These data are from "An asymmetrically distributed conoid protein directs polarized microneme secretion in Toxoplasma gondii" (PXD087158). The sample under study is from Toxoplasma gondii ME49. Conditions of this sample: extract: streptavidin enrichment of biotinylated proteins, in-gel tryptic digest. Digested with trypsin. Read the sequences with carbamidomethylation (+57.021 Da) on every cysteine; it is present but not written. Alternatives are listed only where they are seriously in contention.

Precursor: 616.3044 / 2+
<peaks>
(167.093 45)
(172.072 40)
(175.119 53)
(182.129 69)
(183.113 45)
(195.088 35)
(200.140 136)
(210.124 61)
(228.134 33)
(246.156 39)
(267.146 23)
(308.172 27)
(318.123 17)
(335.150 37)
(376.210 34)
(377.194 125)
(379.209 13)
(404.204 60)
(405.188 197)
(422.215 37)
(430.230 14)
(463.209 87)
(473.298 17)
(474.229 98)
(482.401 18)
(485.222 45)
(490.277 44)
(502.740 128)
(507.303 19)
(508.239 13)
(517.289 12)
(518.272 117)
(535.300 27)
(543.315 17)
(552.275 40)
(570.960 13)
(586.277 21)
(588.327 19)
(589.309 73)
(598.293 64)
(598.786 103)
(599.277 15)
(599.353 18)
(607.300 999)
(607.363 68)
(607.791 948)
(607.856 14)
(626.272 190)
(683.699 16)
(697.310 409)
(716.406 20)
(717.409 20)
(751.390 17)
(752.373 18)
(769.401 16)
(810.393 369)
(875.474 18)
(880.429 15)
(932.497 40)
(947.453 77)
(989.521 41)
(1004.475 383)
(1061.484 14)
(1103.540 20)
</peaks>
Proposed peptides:
* QVGHLAYQCR, 99%
Modified residues: only the fixed ones
Molecular formula: C52H82N18O15S
Bonds covered: 9 of 9
Source protein: Zinc knuckle domain-containing protein (TGME49_244840, A0A125YMX5)
Position in protein: 82-91
Protein's organism: Toxoplasma gondii
Measured neutral mass: 1230.594 Da
Stretches of unproven order: none
Ion assignments: parent-H2O++ at 607.300, parent-NH3++ at 607.791, y_5+ at 697.310, y_8+ at 1004.475, y_6+ at 810.393, b_4-NH3+ at 405.188, y_4+ at 626.272, a_2+ at 200.140, y_8++ at 502.740, b_5-NH3+ at 518.272, y_7++ at 474.229, y_3+ at 463.209, y_7+ at 947.453, b_6-NH3+ at 589.309, b_2-H2O+ at 210.124, b_4-H2O+ at 404.204, y_1+ at 175.119, int(GH-CO) at 167.093, y_9++ at 552.275, b_4+ at 422.215, y_2+ at 335.150, int(GH) at 195.088, b_2+ at 228.134, b_5+ at 535.300, int(GHL) at 308.172, b_3-H2O+ at 267.146, y_9+ at 1103.540, a_5+ at 507.303, b_6-H2O+ at 588.327, b_7-NH3+ at 752.373, b_7-H2O+ at 751.390, y_2-NH3+ at 318.123, b_7+ at 769.401, b_8-NH3+ at 880.429, int(GHLA) at 379.209, b_5-H2O+ at 517.289